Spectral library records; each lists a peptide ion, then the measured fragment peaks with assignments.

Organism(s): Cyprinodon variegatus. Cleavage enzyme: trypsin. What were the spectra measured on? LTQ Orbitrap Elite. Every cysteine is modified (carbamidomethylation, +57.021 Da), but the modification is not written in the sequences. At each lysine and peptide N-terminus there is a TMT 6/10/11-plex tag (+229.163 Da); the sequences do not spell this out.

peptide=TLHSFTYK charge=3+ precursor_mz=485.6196
m/z 110.071 intensité 999 = immonium H
m/z 120.081 intensité 184 = immonium F
m/z 136.076 intensité 63 = immonium Y
m/z 162.092 intensité 18
m/z 173.150 intensité 52
m/z 176.107 intensité 20
m/z 179.093 intensité 25
m/z 186.153 intensité 31
m/z 207.088 intensité 13 = HS-18 internal
m/z 207.113 intensité 178 = SF-28 internal
m/z 221.160 intensité 20
m/z 225.098 intensité 34 = HS internal
m/z 230.170 intensité 291 = whole tag
m/z 235.108 intensité 29 = SF internal
m/z 237.124 intensité 41
m/z 251.151 intensité 17 = LH internal
m/z 251.248 intensité 413
m/z 253.242 intensité 408
m/z 255.249 intensité 554
m/z 255.261 intensité 335
m/z 257.256 intensité 197
m/z 257.268 intensité 220
m/z 259.275 intensité 129
m/z 269.189 intensité 34
m/z 287.192 intensité 51
m/z 303.223 intensité 107 = a1
m/z 313.207 intensité 30
m/z 318.146 intensité 17
m/z 330.235 intensité 26
m/z 330.271 intensité 21
m/z 331.218 intensité 548 = b1
m/z 331.255 intensité 14
m/z 348.244 intensité 15
m/z 372.281 intensité 14
m/z 376.276 intensité 369 = y1
m/z 400.276 intensité 54
m/z 408.234 intensité 12 = b5^2
m/z 416.307 intensité 235 = a2
m/z 426.291 intensité 75 = b2-18
m/z 443.299 intensité 18
m/z 444.302 intensité 945 = b2
m/z 444.530 intensité 94
m/z 445.812 intensité 15
m/z 449.752 intensité 22 = b6-18^2
m/z 490.327 intensité 13
m/z 539.339 intensité 340 = y2
m/z 553.366 intensité 341 = a3
m/z 581.361 intensité 684 = b3
m/z 596.361 intensité 19
m/z 622.377 intensité 143 = y3-18
m/z 638.379 intensité 20
m/z 640.386 intensité 481 = y3
m/z 650.384 intensité 261 = b4-18
m/z 668.393 intensité 264 = b4
m/z 769.456 intensité 170
m/z 787.456 intensité 150 = y4
m/z 810.471 intensité 14
m/z 811.464 intensité 34
m/z 813.473 intensité 48
m/z 816.466 intensité 15
m/z 874.487 intensité 93 = y5
m/z 879.763 intensité 13
m/z 968.595 intensité 93
m/z 1108.972 intensité 12
Reliability: 0.99